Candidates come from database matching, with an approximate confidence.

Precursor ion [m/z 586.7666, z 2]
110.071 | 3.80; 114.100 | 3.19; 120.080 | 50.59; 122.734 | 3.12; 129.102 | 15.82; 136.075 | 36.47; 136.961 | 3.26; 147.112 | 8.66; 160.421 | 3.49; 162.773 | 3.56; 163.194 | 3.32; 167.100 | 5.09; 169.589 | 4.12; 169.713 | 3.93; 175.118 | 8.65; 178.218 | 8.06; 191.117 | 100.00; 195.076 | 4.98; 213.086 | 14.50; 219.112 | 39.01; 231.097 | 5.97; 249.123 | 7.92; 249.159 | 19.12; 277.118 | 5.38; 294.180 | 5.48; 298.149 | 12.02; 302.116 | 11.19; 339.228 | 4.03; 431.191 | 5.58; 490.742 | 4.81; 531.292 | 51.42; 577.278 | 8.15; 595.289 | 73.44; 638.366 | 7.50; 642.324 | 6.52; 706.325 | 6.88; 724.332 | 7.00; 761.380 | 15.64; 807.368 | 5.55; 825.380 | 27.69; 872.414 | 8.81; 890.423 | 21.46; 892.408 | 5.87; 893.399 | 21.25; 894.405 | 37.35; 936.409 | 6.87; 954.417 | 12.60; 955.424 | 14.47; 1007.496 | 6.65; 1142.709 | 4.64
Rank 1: AFETEPGM[+15.9949]FK
Estimated confidence: very strong, 99%
Could also be: -
Modifications: oxidation on M8
Error: -2.8 ppm
Bonds covered: 6 of 9
Species: Flavobacterium johnsoniae
Measured neutral mass: 1171.519 Da
Interpreted peaks: 120.08 (imm(F)), 129.10 (y1-18), 147.11 (y1), 191.12 (a2), 213.09 (int ET-18), 219.11 (b2), 231.10 (int ET), 249.12 (int FE-28), 277.12 (int FE), 294.18 (y2), 298.15 (y5(2+)), 302.12 (int PGM[+15.9949]), 431.19 (b4-18), 531.29 (y5-64), 595.29 (y5), 706.33 (y6-18), 724.33 (y6), 761.38 (y7-64), 807.37 (y7-18), 825.38 (y7), 890.42 (y8-64), 936.41 (y8-18), 954.42 (y8), 955.42 (y8 13C)

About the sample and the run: The material is from Flavobacterium johnsoniae UW101. Conditions of this sample: strain: UW101; extract: SDS-PAGE gel bands, trypsin digest. The proteins had been digested by trypsin. MS used: Orbitrap Fusion Lumos.